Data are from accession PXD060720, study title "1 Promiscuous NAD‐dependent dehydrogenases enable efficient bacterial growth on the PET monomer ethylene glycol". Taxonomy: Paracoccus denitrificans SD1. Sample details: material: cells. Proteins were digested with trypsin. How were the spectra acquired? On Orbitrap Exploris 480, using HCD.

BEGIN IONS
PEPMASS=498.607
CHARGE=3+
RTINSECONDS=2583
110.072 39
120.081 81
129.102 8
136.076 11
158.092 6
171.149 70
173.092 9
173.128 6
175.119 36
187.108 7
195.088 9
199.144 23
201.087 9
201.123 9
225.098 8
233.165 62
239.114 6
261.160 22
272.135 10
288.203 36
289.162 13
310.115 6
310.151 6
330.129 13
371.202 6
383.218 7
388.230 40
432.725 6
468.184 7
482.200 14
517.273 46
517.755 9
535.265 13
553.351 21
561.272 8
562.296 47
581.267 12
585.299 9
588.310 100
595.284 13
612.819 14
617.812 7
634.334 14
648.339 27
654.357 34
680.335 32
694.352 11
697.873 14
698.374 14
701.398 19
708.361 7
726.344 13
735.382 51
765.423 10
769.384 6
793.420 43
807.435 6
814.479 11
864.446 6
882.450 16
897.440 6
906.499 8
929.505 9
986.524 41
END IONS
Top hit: VVATHGDLLAEVNR
Chance of being right: 99%
Formula: C64H108N20O21 | Calculated monoisotopic mass: 1492.7998 Da | Share of listed intensity explained: 56% | Backbone bonds with an ion: 13 of 13 | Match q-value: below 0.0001 | Protein match: Periplasmic nitrate reductase (napA, A1BB88) | Observed mass: 1492.799 Da | Residues whose order the peaks leave open: none
Explained peaks: y_5 = 588.310, a_2 = 171.149, y_10(2+) = 562.296, y_4 = 517.273, b_8 = 793.420, y_9 = 986.524, y_3 = 388.230, imm. H = 110.072, y_1 = 175.119, b_7 = 680.335, y_12(2+) = 648.339, b_2 = 199.144, y_6 = 701.398, y_13(2+) iso1 = 698.374, y_13(2+) = 697.873, y_11(2+) = 612.819, y_2 = 289.162, y_7 = 814.479, a_8 = 765.423, y_2-17 = 272.135, internal AE = 201.087, y_8 = 929.505, internal AT = 173.092, internal HG = 195.088, b_9 = 906.499, internal HGD = 310.115, y_1-17 = 158.092, internal ATH = 310.151, y_3-17 = 371.202, internal TH = 239.114